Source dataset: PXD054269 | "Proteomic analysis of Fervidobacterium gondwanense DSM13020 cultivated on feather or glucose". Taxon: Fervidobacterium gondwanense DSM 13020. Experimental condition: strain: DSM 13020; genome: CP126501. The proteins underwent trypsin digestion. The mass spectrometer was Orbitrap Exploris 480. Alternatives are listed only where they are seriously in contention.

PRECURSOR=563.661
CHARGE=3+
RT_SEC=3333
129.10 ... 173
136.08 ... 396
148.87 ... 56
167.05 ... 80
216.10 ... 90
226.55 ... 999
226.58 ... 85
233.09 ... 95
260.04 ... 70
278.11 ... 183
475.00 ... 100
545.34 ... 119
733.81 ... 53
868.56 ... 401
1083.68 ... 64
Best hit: YNINTSKPLITVVAR
Confidence: probable, 90%
Mods: none | Explained intensity: 39% | Backbone bonds with an ion: 4 of 14 | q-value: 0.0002 | Protein match: Trehalose synthase (ADP-glucose) (SAMN02745226_00050, A0A1M7RRU2) | Location: 216-230
Fragment ions:
m/z 136.08: immonium Y
m/z 278.11: b2
m/z 545.34: y5
m/z 868.56: y8
m/z 1083.68: y10